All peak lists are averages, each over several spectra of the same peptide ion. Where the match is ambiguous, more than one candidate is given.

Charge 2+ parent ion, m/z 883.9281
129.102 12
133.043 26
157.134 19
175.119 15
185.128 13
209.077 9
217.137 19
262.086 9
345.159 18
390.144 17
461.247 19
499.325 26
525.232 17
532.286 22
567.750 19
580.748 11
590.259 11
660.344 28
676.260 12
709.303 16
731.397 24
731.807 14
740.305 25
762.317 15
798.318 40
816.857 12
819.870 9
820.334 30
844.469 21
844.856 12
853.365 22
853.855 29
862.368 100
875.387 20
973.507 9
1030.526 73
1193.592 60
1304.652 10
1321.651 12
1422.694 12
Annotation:
mz,ion
175.119,y1 +R
461.247,y4 +GTQ
532.286,y5 +A
660.344,y6 +Q
844.469,y8 +LA
973.507,y9 +E
1030.526,y10 +G
1193.592,y11 +Y
1321.651,y12 +Q
1422.694,y13 +T
185.128,b2 +AL
345.159,b3 +C[Carbamidomethyl]
157.134,a2
262.086,internal C[Carbamidomethyl]T
390.144,internal C[Carbamidomethyl]TQ
133.043,imm C(cam)
Proposed peptides: {"ALC[Carbamidomethyl]TQYGELAQAGTQR": 0.99}
Calculated monoisotopic mass: 1765.8417 Da
Share of listed intensity explained: 42%
Backbone bonds with an ion: 11 of 15
Organism: Escherichia coli

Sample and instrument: Sample: Escherichia coli. Precursors were fragmented using HCD.